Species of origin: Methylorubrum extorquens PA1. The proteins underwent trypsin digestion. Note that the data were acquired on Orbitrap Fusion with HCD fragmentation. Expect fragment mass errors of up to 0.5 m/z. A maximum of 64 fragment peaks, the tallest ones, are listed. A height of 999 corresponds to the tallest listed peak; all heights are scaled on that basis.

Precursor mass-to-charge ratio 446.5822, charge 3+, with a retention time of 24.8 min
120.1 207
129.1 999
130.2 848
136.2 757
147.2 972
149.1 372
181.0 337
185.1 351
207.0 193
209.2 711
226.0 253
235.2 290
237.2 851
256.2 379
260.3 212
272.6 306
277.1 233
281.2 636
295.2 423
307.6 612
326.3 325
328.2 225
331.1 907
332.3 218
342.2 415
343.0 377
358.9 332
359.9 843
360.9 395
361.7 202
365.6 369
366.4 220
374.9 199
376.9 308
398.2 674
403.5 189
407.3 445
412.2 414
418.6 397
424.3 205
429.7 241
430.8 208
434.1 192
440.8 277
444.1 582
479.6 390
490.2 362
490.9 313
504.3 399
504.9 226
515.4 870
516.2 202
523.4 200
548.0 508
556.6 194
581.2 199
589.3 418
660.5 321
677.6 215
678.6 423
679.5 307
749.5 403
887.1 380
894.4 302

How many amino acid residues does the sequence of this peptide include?
It contains 13 residues.

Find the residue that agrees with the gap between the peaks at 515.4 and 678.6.
They sit 163.2 apart, and that matches tyrosine (Y) (residue mass 163.1).

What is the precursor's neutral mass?
Applying (m/z − 1.00728) × 3 yields 1336.725 Da.

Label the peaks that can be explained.
y1-H2O (129.1) | imm Y (136.2) | y1 (147.2) | y2 (260.3) | b6(2+) (295.2) | y3 or b7(2+) (331.1) | b8(2+) (412.2) | a5 (424.3) | precursor-H2O(3+) (440.8) | y8(2+) (444.1) | y9(2+) (479.6) | b10(2+) (504.3) | y5 (515.4) | y5 13C (516.2) | y10(2+) (548.0) | b6 (589.3) | y6 (678.6) | y7 (749.5) | b9 (894.4)

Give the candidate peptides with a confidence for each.
GSVHAHAYALALK
Est. probability: 0.99